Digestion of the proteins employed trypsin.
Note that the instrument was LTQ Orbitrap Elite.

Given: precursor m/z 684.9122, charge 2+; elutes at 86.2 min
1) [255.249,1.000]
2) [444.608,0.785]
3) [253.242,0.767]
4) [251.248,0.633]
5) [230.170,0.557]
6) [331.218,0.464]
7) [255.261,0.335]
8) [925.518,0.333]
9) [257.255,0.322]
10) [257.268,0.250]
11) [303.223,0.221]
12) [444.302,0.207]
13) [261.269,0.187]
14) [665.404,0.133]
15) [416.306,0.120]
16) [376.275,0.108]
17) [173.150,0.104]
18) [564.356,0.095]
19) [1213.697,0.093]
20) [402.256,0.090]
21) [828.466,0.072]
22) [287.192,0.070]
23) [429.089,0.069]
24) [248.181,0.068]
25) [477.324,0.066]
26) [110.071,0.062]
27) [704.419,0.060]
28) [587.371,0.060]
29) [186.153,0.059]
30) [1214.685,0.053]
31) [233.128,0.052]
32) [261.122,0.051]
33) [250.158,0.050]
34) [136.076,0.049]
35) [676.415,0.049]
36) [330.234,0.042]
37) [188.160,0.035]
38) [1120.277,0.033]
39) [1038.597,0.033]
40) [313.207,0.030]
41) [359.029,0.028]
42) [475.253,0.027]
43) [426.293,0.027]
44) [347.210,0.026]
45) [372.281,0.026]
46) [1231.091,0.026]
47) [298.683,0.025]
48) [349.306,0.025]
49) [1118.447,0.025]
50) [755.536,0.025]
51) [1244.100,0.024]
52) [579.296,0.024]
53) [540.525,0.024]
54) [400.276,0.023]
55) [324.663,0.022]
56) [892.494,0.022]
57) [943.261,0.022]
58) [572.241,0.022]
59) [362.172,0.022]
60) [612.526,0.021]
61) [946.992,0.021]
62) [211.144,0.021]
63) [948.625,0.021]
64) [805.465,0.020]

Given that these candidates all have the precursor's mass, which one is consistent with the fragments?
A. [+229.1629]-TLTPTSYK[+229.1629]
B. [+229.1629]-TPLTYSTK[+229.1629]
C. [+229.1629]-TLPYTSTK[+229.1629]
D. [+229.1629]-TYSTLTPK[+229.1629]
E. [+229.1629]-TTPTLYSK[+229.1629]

C, i.e. [+229.1629]-TLPYTSTK[+229.1629]. Per candidate, the matched b and y ions number 5 for A, 8 for B, 12 for C, 3 for D and 3 for E.

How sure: very high, 99%
Matched peaks: 376.28 is y1 | 477.32 is y2 | 564.36 is y3 | 665.40 is y4 | 828.47 is y5 | 925.52 is y6 | 1038.60 is y7 | 331.22 is b1 | 444.30 is b2 | 704.42 is b4 | 805.47 is b5 | 892.49 is b6 | 426.29 is b2-H2O | 303.22 is a1 | 416.31 is a2 | 362.17 is internal PYT | 475.25 is internal LPYT | 136.08 is immonium Y | 230.17 is whole tag